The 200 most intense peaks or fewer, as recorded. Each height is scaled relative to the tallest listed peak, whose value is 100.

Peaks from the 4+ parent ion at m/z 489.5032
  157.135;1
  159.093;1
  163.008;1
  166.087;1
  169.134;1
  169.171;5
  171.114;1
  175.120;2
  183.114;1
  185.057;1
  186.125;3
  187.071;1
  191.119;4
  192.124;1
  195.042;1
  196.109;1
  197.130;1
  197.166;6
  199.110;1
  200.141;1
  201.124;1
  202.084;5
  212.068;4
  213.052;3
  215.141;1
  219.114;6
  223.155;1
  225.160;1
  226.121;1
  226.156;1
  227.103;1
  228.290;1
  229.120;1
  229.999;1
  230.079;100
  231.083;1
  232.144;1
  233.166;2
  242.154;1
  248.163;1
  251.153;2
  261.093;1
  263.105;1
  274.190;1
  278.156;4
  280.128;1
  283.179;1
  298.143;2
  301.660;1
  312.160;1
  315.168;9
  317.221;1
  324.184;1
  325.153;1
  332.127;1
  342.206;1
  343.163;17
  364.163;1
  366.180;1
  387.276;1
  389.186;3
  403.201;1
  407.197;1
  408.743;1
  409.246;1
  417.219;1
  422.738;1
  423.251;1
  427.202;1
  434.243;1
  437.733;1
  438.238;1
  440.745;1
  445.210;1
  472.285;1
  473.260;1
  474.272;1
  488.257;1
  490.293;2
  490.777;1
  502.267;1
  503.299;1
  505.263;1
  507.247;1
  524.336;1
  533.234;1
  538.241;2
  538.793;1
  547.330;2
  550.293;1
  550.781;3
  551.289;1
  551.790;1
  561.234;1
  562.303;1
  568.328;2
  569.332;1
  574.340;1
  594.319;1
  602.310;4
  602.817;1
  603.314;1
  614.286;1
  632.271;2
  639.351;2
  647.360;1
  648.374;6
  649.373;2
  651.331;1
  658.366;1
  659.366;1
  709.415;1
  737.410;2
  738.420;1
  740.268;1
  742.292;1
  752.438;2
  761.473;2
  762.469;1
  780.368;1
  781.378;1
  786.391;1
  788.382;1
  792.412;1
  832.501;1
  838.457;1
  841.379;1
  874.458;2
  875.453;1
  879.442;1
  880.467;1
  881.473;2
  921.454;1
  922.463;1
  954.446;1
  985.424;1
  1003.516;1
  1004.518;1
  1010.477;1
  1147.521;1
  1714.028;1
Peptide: TPGKPVDLHMVEIMEMK (0.60)
Explained peaks: 171.114 is a2, 199.110 is b2, 278.156 is y2, 389.186 is y3-H2O, 407.197 is y3, 473.260 is b9++, 538.241 is y4, 651.331 is y5, 780.368 is y6, 781.378 is y6 isotope, 786.391 is y13++, 879.442 is y7, 1010.477 is y8, 1147.521 is y9

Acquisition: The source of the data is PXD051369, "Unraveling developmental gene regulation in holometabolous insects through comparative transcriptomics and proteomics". Organism of origin: Bombyx mori. Conditions of this sample: material: whole animal; time: egg, freshly laid (white); stage: egg. Proteins were subjected to digestion with trypsin. Note that the data were acquired on Orbitrap Exploris 480 with HCD fragmentation.